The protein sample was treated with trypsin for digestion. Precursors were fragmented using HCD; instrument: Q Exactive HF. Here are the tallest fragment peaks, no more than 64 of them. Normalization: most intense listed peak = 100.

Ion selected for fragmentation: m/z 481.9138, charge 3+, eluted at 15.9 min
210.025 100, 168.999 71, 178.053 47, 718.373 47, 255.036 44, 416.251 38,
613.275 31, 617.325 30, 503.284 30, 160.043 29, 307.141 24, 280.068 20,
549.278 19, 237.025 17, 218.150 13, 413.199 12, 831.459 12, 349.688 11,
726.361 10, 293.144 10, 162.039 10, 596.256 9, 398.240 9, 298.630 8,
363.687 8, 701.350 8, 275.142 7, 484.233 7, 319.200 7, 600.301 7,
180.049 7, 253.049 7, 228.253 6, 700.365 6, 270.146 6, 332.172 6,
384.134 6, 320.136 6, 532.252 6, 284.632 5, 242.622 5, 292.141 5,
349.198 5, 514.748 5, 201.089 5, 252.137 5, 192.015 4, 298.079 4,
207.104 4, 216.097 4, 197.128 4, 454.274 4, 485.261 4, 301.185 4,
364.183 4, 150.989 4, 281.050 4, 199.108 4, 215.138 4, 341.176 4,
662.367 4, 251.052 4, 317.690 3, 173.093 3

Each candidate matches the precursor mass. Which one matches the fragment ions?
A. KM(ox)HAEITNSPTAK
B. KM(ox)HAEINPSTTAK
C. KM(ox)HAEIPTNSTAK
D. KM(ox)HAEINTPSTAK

KM(ox)HAEITNSPTAK, option A.

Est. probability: 99%
Assigned peaks: {"b3 2+": 207.104, "y2": 218.150, "b4 2+": 242.622, "int PTA-H2O": 252.137, "int PTA": 270.146, "b5-NH3 2+": 298.630, "y3-H2O": 301.185, "b5 2+": 307.141, "y3": 319.200, "b3-CH4SO": 349.198, "b6 2+": 363.687, "y4-H2O": 398.240, "b3": 413.199, "y4": 416.251, "b4": 484.233, "y5": 503.284, "b9 2+": 514.748, "b5-CH4SO": 549.278, "b5-NH3": 596.256, "y6-NH3": 600.301, "b5": 613.275, "y6": 617.325, "b6-CH4SO": 662.367, "y7-H2O": 700.365, "y7-NH3": 701.350, "y7": 718.373, "b6": 726.361, "y8": 831.459}